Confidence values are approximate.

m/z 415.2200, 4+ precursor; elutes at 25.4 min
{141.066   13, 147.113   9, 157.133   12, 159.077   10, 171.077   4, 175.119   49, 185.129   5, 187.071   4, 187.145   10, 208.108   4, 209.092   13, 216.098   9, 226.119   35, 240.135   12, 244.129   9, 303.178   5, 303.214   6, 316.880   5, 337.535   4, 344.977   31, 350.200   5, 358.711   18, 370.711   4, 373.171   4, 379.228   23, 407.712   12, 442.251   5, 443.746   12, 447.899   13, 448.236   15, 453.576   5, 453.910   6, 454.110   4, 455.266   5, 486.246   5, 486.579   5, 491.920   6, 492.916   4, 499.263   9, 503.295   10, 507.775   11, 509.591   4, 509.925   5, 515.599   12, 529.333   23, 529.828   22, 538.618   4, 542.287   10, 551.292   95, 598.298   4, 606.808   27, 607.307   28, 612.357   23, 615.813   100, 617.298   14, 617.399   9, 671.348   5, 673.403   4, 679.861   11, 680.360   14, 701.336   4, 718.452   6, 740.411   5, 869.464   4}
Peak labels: 175.119: y1 | 303.178: y2 | 379.228: y6++ | 443.746: y7++ | 507.775: y8++ | 551.292: y9++ | 615.813: y10++ | 679.861: y11++ | 453.576: y11+++ | 491.920: y12+++ | 515.599: y13+++ | 185.129: b2 | 442.251: y3-NH3 | 612.357: y5-NH3 | 740.411: y6-NH3 | 370.711: y6-NH3++ | 869.464: y7-NH3 | 499.263: y8-NH3++ | 542.287: y9-H2O++ | 606.808: y10-H2O++ | 607.307: y10-NH3++ | 671.348: y11-NH3++ | 157.133: a2 | 159.077: AD-CO internal | 187.071: AD internal | 216.098: SQ internal | 244.129: DK internal | 373.171: DKE internal | 453.910: y11+++ isotope | 680.360: y11++ isotope
Sequences that fit: {"LADKESQEQGLRQR": "99%"}
Mods: none; Formula: C67H116N24O25; Theoretical neutral mass: 1656.8543 Da; Error: -2.1 ppm; Explained intensity: 61%; Source protein: Huntingtin-interacting protein 1-related protein (HIP1R, A0A5F5Q0P5); Protein positions: 614-627; Species: Equus caballus; Precursor neutral mass: 1656.851 Da; Order taken from the database: Q9-R12

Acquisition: Species sampled: Equus caballus. Digestion enzyme: trypsin. Spectra were acquired by HCD fragmentation.